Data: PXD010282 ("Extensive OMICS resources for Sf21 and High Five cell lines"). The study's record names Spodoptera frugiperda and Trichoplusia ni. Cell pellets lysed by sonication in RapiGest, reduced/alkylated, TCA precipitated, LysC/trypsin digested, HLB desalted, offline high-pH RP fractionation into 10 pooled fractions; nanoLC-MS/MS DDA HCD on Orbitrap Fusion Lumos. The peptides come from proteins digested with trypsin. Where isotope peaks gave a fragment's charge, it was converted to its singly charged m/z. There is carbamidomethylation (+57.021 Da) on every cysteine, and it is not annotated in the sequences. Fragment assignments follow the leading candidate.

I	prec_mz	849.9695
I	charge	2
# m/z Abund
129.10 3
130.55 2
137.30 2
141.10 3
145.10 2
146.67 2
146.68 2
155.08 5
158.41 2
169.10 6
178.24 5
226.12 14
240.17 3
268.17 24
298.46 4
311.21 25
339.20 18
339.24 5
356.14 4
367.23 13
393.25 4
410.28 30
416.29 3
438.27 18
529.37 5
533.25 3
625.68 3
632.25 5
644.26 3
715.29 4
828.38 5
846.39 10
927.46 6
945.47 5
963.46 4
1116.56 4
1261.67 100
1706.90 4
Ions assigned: y1-H2O 129.10, a2 141.10, int PG 155.08, b2 169.10, b3 226.12, int PGL 268.17, a4 311.21, b4 339.20, int PEE 356.14, int PGLV 367.23, a5 410.28, y4 416.29, b5 438.27, y5 529.37, int PEEEF 632.25, y11 1261.67
Potential peptides:
1) APGLVPEEEFTLVAVK: 90%
Modified residues: none
Molecular formula: C79H127N17O24
Calculated mass: 1697.9240 Da
Error: +0.3 ppm
Explained intensity: 76%
Taxon: Trichoplusia ni